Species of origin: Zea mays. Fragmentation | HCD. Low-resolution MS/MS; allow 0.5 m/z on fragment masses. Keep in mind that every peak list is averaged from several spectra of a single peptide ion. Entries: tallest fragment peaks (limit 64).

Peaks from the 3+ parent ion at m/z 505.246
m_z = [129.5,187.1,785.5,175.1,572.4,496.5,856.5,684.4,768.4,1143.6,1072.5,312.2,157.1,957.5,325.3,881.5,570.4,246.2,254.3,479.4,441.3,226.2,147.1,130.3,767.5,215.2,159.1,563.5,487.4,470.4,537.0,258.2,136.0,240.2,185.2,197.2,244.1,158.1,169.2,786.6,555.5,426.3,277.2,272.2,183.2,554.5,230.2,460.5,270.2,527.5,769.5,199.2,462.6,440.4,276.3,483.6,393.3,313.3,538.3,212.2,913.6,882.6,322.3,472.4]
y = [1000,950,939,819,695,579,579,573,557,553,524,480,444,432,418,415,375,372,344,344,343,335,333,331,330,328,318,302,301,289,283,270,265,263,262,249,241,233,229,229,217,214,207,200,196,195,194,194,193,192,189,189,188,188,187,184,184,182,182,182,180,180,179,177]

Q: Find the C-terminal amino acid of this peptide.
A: R = arginine.

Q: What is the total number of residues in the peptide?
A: It contains 14 residues.

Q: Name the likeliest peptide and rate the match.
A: VGTIADTATNEEHR, probability 99%

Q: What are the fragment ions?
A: b2 or y1-H2O at 157.1; y1 at 175.1; a3 at 230.2; b3-H2O at 240.2; b3 at 258.2; y2 at 312.2; y6 2+ at 393.3; y3 at 441.3; y8-H2O 2+ at 470.4; y8 2+ at 479.4; y9 2+ at 537.0; y4 at 570.4; y10 2+ at 572.4; y5 at 684.4; y6 at 785.5; y6 iso1 at 786.6; y7 at 856.5; y8 at 957.5; y9 at 1072.5; y10 at 1143.6

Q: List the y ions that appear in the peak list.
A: y1, y2, y3, y4, y5, y6, y7, y8, y9 and y10.

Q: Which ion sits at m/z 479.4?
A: The peak at m/z 479.4 belongs to y8 2+, i.e. the last 8 residues (TATNEEHR), charge 2+.

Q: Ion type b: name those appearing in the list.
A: b3.